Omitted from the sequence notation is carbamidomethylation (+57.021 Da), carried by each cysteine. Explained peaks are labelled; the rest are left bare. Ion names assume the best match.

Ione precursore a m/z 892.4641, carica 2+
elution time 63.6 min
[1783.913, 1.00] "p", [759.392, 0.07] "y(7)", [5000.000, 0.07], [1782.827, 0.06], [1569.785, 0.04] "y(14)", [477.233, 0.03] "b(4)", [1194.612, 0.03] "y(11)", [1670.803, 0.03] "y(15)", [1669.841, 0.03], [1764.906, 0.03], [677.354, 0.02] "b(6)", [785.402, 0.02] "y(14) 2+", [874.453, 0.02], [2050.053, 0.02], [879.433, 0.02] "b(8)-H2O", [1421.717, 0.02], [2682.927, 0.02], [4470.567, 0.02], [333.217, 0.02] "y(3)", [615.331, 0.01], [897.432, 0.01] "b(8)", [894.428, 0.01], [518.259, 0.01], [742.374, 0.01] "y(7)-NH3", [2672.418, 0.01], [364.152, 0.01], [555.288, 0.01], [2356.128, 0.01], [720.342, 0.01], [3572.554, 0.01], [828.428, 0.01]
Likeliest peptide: LTFDLSGYKPDDVSVK - near certain
Modified residues: none | Elemental formula: C81H126N18O27 | Calculated monoisotopic mass: 1782.9040 Da | Mass error: +5.4 ppm | Bonds covered: 8 of 15 | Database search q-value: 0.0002

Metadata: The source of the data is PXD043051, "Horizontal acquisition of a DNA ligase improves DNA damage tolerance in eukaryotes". The sample was prepared from Adineta vaga. Conditions of this sample: material: whole animal soluble protein extract. The protein sample was treated with trypsin for digestion. What were the spectra measured on? timsTOF Pro.